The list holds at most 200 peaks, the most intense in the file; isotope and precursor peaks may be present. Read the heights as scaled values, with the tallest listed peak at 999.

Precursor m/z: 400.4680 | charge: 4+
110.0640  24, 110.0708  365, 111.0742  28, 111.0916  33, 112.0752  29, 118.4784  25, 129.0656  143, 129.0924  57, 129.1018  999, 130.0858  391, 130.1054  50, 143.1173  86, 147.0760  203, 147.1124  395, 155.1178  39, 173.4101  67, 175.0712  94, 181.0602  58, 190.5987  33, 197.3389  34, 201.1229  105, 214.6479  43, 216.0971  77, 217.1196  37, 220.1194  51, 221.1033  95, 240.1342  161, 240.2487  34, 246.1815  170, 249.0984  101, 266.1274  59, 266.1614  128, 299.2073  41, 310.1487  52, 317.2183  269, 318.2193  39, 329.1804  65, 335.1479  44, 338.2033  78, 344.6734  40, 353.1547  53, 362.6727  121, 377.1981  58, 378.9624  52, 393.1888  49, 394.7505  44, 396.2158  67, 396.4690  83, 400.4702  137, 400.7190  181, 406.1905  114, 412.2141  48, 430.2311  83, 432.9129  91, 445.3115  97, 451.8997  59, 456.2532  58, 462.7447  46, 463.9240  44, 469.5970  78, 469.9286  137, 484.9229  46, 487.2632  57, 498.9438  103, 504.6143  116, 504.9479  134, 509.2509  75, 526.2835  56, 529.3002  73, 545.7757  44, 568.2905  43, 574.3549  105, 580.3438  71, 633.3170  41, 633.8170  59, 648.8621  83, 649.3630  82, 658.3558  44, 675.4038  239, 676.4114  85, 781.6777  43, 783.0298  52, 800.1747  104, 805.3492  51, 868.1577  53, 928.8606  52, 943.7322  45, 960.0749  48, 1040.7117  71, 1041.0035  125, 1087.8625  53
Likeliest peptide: SSQHKQDLTEKAVK - 99%
Calculated monoisotopic mass: 1597.8424 Da | Mass error: +0.3 ppm | Intensity explained: 61% | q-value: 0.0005 | Protein match: Cytoskeleton-associated protein 4 (CKAP4, Q07065) | Location: 178-191 | Precursor neutral mass: 1597.843 Da | Order not fixed by the main ion series: Q6-D7
Peak annotations:
147.1124,y1
246.1815,y2
317.2183,y3
445.3115,y4
574.3549,y5
675.4038,y6
338.2033,y6 2+
394.7505,y7 2+
580.3438,y10 2+
648.8621,y11 2+
432.9129,y11 3+
504.6143,y13 3+
175.0712,b2
568.2905,b5
406.1905,b7 2+
451.8997,b12 3+
484.9229,b13 3+
129.1018,y1-H2O
130.0858,y1-NH3
299.2073,y3-H2O
214.6479,y4-NH3 2+
633.3170,b11-NH3 2+
147.0760,a2
396.2158,precursor-NH3 4+
400.4702,precursor 4+
329.1804,int. EKA
335.1479,int. SQH-H2O
353.1547,int. SQH
430.2311,int. TEKA
110.0708,imm(H)
111.0742,imm(H) 13C
130.1054,y1-H2O 13C
318.2193,y3 13C
396.4690,precursor-NH3 4+ 13C
400.7190,precursor 4+ 13C
504.9479,y13 3+ 13C
633.8170,b11-NH3 2+ 13C
649.3630,y11 2+ 13C
676.4114,y6 13C

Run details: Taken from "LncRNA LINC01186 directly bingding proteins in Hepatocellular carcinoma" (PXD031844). This sample is of Homo sapiens origin. The study asks which proteins bind the long noncoding RNA LINC01186 (SALIS), which promotes hepatocellular carcinoma. In vitro-transcribed full-length LINC01186 RNA and a control EGFP RNA were used to pull down proteins from HepG2 cell lysate, and the bound proteins were identified by LC-MS/MS. Recorded for this sample: strain: HepG2; material: cell lysate; extract: RNA pulldown, in-gel tryptic digest. Proteins were digested with trypsin. Data were collected with HCD fragmentation on Orbitrap Fusion.